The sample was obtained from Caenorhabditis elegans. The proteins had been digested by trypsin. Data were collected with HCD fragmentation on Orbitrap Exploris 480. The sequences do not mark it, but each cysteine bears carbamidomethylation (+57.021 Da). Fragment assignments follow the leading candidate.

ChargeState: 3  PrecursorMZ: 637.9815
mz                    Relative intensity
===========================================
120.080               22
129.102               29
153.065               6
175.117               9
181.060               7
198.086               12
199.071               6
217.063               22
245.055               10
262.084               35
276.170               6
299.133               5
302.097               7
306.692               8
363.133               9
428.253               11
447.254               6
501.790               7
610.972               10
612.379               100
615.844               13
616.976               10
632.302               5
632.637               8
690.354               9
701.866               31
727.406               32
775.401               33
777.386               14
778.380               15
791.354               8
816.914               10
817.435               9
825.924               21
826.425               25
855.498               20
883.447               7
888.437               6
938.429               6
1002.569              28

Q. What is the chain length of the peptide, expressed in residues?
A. 16 residues.

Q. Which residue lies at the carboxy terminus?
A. That is arginine (R).

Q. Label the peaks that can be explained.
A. 175.12: y1 +R, 612.38: y5, 306.69: y5(2+), 727.41: y6 +D, 855.50: y7 +K, 428.25: y7(2+), 1002.57: y8 +F, 501.79: y8(2+), 615.84: y10(2+) +EV, 701.87: y12(2+) +GD, 775.40: y13(2+) +F, 825.92: y14(2+) +T, 262.08: b2 +M[Oxidation]N, 363.13: b3 +T, 816.91: y14-H2O(2+), 198.09: b2-CH4SO, 245.06: b2-NH3, 299.13: b3-CH4SO, 632.30: precursor-NH3(3+), 276.17: int FK, 302.10: int GDE, 120.08: F immonium, 632.64: precursor-NH3(3+) iso1, 826.43: y14(2+) iso1

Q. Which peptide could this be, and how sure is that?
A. M[Oxidation]NTFGDEVFKDPQVLR
Match confidence: 0.99